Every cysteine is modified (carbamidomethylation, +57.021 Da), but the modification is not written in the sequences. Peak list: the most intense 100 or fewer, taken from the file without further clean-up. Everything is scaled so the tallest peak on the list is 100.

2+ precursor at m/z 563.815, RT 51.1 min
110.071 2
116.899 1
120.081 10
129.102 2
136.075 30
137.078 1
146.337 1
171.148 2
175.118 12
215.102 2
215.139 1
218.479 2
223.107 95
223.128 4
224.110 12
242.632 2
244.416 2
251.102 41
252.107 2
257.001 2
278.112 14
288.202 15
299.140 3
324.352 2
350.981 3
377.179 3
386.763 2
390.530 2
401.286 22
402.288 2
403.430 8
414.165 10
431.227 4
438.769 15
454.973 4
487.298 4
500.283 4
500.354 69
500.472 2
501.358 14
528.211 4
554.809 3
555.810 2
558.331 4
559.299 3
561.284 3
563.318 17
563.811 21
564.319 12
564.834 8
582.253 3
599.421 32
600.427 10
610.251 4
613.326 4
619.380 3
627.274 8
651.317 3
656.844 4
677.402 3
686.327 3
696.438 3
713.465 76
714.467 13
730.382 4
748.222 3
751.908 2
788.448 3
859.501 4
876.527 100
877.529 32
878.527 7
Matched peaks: 175.118 = y1 +R, 288.202 = y2 +L, 401.286 = y3 +L, 500.354 = y4 +V, 599.421 = y5 +V, 713.465 = y6 +N, 876.527 = y7 +Y, 438.769 = y7++, 251.102 = b2 +SY, 414.165 = b3 +Y, 528.211 = b4 +N, 627.274 = b5 +V, 696.438 = y6-NH3, 859.501 = y7-NH3, 610.251 = b5-NH3, 223.107 = a2, 554.809 = parent-H2O++, 563.811 = parent++, 278.112 = int(YN), 377.179 = int(YNV), 136.075 = imm(Y), 137.078 = imm(Y) iso1, 224.110 = a2 iso1, 252.107 = b2 iso1, 402.288 = y3 iso1, 501.358 = y4 iso1, 600.427 = y5 iso1, 714.467 = y6 iso1, 877.529 = y7 iso1, 878.527 = y7 iso2
Proposed peptide: SYYNVVLLR (confident)
Modifications: none | Molecular formula: C53H83N13O14 | Calculated mass: 1125.6182 Da | Precursor neutral mass: 1125.615 Da

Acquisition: The sample analysed here came from Homo sapiens. The fragmentation method was HCD.